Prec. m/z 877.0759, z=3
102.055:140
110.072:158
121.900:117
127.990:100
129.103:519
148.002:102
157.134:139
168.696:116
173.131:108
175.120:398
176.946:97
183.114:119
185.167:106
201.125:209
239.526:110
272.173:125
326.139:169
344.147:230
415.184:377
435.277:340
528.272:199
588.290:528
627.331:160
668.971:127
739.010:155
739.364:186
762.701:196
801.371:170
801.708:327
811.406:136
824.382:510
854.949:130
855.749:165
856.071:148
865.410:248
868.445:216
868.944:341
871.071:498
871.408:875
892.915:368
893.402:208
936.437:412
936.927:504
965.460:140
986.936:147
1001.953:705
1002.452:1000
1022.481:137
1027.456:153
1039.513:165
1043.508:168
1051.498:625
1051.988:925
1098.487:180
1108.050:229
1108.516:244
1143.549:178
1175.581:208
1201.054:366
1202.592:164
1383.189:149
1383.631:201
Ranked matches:
  EVDALVMSHGHYDHSGGMRDFLR [99%]
Modified residues: none
Molecular formula: C112H169N35O35S2
Theoretical neutral mass: 2628.1962 Da
Fragment ions:
  102.055 a_1
  110.072 immonium H
  175.120 y_1
  201.125 a_2
  326.139 b_3-H2O
  344.147 b_3
  415.184 b_4
  435.277 y_3
  528.272 b_5
  588.290 y_10^2
  627.331 b_6
  762.701 y_20^3
  824.382 y_14^2
  871.071 prec-H2O^3
  871.408 prec-NH3^3
  892.915 y_15^2
  936.437 y_16^2
  1001.953 y_17^2
  1002.452 y_17^2+i
  1039.513 b_10
  1051.498 y_18^2
  1143.549 y_20^2
  1175.581 y_10
  1201.054 y_21^2

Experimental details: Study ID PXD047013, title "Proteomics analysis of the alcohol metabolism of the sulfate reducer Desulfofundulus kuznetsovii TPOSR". The biological material was derived from Desulfofundulus sp. TPOSR. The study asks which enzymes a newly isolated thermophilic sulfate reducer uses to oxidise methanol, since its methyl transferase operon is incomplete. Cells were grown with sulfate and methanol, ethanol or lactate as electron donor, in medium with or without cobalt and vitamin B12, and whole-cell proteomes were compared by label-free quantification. Sample details: strain: TPOSR (DSM 110707); genome: GCF_011393055.1; material: cells; treatment: lactate (20 mM) as electron donor; time: mid-exponential phase. Proteins were digested with trypsin. Acquired on Orbitrap Exploris 480 with HCD.